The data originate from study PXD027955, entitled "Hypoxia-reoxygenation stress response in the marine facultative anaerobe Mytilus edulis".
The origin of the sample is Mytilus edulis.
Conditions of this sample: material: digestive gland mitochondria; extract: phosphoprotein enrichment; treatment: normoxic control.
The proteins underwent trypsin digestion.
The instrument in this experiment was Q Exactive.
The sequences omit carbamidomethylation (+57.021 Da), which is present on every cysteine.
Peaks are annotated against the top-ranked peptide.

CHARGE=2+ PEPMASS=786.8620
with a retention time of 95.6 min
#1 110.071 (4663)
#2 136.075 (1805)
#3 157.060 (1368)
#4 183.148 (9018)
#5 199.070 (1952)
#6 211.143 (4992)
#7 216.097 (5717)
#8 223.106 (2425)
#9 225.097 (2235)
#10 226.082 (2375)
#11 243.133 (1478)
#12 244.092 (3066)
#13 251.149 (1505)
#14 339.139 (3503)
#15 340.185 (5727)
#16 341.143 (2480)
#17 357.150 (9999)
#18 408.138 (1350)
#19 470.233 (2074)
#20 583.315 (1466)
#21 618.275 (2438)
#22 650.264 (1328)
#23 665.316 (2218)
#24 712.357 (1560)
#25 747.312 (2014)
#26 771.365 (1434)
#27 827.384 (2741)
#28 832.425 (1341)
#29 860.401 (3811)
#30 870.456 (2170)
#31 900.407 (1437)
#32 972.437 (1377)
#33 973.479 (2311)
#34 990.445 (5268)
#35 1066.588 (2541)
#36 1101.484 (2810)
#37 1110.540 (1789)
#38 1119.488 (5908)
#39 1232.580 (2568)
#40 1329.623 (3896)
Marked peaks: 110.071 -> imm(H), 136.075 -> imm(Y), 183.148 -> internal-PL-CO, 211.143 -> internal-PL, 216.097 -> a2, 225.097 -> internal-HS, 226.082 -> b2-H2O, 243.133 -> internal-LE, 244.092 -> b2, 251.149 -> internal-IH, 339.139 -> y3-H2O, 340.185 -> internal-EPL, 341.143 -> b3, 357.150 -> y3, 408.138 -> internal-EYD, 470.233 -> y4, 583.315 -> y5, 618.275 -> internal-PLEYD, 665.316 -> y11(2+), 712.357 -> y6, 747.312 -> internal-PLEYDE, 827.384 -> y7, 972.437 -> y8-H2O, 990.445 -> y8, 1101.484 -> y9-H2O, 1119.488 -> y9, 1232.580 -> y10, 1329.623 -> y11
Peptide call: NEPLEYDELIHSN 99%
Modified residues: none
Chemical formula: C68H101N17O26
Calculated mass: 1571.7104 Da
Error: -0.6 ppm
Share of listed intensity explained: 80%
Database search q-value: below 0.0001
Protein: Large ribosomal subunit protein bL9m (MEDL_27587, A0A8S3RXI4)
Residues: 241-253
Precursor neutral mass: 1571.709 Da
Residues the ladder does not order: N1-E2, H11-N13